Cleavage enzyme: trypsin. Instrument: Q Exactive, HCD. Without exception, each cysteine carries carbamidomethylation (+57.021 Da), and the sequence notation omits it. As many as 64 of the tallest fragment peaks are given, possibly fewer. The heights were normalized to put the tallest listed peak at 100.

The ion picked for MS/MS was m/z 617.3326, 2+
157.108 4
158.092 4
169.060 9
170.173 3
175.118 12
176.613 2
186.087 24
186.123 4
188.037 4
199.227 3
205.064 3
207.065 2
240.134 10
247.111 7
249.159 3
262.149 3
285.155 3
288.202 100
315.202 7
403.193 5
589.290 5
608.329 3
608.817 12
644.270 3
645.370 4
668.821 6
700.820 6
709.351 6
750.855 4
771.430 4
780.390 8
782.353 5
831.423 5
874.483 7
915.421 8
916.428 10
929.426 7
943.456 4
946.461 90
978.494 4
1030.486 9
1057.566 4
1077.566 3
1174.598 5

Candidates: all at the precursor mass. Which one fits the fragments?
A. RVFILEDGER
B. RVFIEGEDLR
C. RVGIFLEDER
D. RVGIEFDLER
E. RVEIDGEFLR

B

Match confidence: 0.99
What each peak is: 288.202 = y2, 946.461 = b8, 175.118 = y1, 608.817 = parent-NH3 2+, 929.426 = b8-NH3, 831.423 = b7, 589.290 = y5, 158.092 = y1-NH3, 645.370 = b5, 157.108 = y1-H2O, 978.494 = y8, 1077.566 = y9, 608.329 = parent-H2O 2+